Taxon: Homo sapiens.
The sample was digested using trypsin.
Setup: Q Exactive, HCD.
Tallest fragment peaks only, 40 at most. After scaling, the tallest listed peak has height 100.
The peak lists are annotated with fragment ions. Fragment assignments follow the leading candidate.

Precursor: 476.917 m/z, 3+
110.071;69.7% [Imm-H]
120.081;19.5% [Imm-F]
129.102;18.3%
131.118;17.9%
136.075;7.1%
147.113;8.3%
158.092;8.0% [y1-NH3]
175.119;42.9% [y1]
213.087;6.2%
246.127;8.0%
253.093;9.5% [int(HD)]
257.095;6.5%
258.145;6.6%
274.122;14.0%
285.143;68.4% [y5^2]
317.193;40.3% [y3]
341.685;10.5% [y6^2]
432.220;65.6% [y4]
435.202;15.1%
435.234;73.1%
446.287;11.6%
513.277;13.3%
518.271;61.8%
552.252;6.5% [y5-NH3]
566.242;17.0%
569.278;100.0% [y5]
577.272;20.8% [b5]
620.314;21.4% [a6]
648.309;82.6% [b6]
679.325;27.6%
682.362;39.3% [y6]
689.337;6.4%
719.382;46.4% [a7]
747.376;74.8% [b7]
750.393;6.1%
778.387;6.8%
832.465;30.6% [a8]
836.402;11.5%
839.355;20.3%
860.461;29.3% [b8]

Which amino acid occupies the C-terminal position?
Arginine, R.

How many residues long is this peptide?
13 amino acid residues.

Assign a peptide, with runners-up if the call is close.
#1 DRTGFAVIHDAAR (firm, 99%)

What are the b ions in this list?
b5, b6, b7 and b8.